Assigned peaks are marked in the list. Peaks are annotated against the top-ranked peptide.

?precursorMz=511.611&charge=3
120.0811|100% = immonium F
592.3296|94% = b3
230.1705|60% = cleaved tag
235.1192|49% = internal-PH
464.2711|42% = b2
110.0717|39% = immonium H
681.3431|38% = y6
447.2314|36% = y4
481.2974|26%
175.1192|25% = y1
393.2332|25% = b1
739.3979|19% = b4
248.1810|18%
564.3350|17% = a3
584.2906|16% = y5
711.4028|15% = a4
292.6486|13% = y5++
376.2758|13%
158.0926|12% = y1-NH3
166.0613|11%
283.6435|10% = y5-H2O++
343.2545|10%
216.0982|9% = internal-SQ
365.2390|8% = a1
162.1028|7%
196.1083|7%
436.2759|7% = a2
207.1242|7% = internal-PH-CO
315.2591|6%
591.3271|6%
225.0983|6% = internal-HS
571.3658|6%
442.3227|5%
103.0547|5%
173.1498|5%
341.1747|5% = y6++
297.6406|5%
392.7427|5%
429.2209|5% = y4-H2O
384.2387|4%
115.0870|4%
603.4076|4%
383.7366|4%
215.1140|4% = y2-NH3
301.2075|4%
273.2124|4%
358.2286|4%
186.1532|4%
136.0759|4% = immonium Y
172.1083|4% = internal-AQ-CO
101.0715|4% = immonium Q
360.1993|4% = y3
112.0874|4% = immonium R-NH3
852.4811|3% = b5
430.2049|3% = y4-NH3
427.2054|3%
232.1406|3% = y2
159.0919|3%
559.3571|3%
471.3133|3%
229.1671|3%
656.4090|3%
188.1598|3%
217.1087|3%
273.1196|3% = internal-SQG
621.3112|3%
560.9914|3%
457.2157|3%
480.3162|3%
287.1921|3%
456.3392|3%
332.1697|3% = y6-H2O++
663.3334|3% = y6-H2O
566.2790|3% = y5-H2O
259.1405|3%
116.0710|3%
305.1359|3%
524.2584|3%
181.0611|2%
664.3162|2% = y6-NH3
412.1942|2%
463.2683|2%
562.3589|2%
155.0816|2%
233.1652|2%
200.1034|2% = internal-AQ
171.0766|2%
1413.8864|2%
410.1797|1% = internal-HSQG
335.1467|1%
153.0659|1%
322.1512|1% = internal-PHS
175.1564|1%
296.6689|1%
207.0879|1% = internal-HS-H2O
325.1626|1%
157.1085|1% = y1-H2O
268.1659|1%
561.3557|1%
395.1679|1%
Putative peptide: [+229.1629]-YAQFLPHSQGR
Confidence in the match: 0.99
Other contenders: none in contention
Calculated mass: 1531.8099 Da; Explained intensity: 74%; Bond coverage: 10 of 10; Precursor neutral mass: 1531.811 Da

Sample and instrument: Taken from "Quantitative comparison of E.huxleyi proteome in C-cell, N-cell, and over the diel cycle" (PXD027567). In terms of species, the sample is from Emiliania huxleyi. Digestion enzyme: trypsin. Setup: Q Exactive HF, HCD.